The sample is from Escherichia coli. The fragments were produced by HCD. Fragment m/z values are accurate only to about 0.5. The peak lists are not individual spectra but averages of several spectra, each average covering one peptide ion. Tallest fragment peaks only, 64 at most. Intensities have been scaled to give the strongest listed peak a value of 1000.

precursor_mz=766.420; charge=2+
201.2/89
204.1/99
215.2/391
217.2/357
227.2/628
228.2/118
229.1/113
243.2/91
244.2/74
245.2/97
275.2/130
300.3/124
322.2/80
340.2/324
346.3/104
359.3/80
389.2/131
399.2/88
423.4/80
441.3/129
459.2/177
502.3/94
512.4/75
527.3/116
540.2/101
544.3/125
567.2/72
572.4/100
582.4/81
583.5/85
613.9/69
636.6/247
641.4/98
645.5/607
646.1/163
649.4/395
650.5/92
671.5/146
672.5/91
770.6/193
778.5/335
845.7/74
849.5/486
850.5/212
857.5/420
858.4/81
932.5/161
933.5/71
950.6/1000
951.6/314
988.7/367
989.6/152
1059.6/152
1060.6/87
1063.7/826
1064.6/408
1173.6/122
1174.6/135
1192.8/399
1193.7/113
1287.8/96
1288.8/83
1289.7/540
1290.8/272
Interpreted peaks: y2 +GK (204.1), y3 +A (275.2), y4 +A (346.3), y5 +L (459.2), y6 +I (572.4), y7 +V (671.5), y8 +V (770.6), y9 +S (857.5), y10 +M (988.7), y11 +A (1059.6), y12 +N (1173.6), y13 +N (1287.8), b2 +ML (245.2), b3 +N (359.3), b5 +NA (544.3), y5-H2O (441.3), b2-H2O (227.2), b5-NH3 (527.3), a2 (217.2), y9 13C (858.4), y10 13C (989.6), y11 13C (1060.6), y13 13C (1288.8)
Leading candidate: MLNNAMSVVILAAGK, 0.99
Chemical formula: C66H118N18O19S2
Explained intensity: 30%
Bonds covered: 12 of 14
Organism: Escherichia coli